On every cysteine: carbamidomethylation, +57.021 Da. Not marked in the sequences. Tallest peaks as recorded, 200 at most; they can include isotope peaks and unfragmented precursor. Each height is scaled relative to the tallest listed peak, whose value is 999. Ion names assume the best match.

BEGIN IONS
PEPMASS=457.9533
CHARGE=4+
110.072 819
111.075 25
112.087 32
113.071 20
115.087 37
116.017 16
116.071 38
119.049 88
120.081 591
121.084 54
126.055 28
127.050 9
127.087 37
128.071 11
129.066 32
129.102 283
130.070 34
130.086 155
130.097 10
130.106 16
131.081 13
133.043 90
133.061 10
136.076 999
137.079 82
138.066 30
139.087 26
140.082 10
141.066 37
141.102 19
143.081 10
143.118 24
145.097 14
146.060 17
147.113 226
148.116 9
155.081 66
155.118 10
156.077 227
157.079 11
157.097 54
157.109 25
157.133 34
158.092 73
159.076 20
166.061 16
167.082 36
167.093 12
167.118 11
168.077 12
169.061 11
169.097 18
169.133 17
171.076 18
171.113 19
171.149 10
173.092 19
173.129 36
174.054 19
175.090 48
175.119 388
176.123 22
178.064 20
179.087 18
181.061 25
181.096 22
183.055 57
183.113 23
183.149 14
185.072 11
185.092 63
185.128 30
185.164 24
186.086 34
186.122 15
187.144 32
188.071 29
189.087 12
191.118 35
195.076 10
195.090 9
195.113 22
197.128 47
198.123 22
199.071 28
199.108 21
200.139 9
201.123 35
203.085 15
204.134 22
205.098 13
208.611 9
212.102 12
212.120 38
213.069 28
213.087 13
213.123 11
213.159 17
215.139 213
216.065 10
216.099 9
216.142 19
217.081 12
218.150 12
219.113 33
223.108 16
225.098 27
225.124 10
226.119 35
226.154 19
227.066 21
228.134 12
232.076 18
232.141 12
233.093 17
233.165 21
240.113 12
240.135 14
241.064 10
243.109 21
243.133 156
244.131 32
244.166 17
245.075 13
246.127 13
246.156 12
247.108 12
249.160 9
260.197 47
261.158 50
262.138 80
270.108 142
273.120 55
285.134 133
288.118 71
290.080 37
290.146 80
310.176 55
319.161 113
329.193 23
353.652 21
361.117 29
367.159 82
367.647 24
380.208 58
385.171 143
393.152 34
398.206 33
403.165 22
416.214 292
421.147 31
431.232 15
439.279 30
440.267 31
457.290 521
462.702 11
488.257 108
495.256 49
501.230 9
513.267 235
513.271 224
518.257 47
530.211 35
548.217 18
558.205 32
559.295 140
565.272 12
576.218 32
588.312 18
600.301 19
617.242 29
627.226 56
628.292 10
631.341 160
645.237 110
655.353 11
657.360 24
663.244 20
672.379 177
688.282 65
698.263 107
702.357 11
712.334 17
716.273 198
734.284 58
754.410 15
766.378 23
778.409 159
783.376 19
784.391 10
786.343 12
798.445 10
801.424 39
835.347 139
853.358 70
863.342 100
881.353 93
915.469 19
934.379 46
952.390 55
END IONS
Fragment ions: {"147.113": "y1 +K", "262.138": "y2 +D", "319.161": "y3 +G", "416.214": "y4 +P", "208.611": "y4 2+", "513.267": "y5 +P", "600.301": "y6 +S", "245.075": "b2 +ED", "576.218": "b5 +GHH", "663.244": "b6 +S", "734.284": "b7 +A", "367.647": "b7 2+", "881.353": "b8 +F", "952.390": "b9 +A", "129.102": "y1-H2O", "130.086": "y1-NH3", "244.131": "y2-H2O", "398.206": "y4-H2O", "495.256": "y5-H2O", "227.066": "b2-H2O", "421.147": "b4-H2O", "558.205": "b5-H2O", "645.237": "b6-H2O", "716.273": "b7-H2O", "863.342": "b8-H2O", "934.379": "b9-H2O", "217.081": "a2", "548.217": "a5", "853.358": "a8", "127.087": "internal-PG-CO", "131.081": "internal-SA-CO", "141.066": "internal-SA-H2O", "155.081": "internal-PG", "157.097": "internal-SP-CO", "158.092": "internal-AN-CO", "159.076": "internal-SA", "167.082": "internal-SP-H2O", "167.093": "internal-GH-CO", "167.118": "internal-PP-CO", "185.092": "internal-SP", "186.086": "internal-AN", "191.118": "internal-AF-CO", "195.090": "internal-GH", "195.113": "internal-PP", "219.113": "internal-AF", "225.098": "internal-HS", "270.108": "internal-PGD", "367.159": "internal-PPGD", "110.072": "imm(H)", "120.081": "imm(F)", "136.076": "imm(Y)", "111.075": "imm(H) isotope", "121.084": "imm(F) isotope", "137.079": "imm(Y) isotope", "148.116": "y1 isotope"}
ID: EDGHHSAFANYSPPGDK (firm, 99%)
Modifications: none | Backbone bonds with an ion: 12 of 16 | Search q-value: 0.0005 | Measured neutral mass: 1827.784 Da

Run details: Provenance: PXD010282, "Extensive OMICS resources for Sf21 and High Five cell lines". Species listed for the study: Spodoptera frugiperda and Trichoplusia ni. Sample conditions: strain: Sf21; material: cells; extract: tryptic peptides, high pH reversed-phase prefractionated; method: MaxQuant Andromeda peak list, HCD FTMS. The enzyme used for digestion was trypsin. Fragment m/z values are singly charged equivalents where a charge could be assigned, and as recorded otherwise.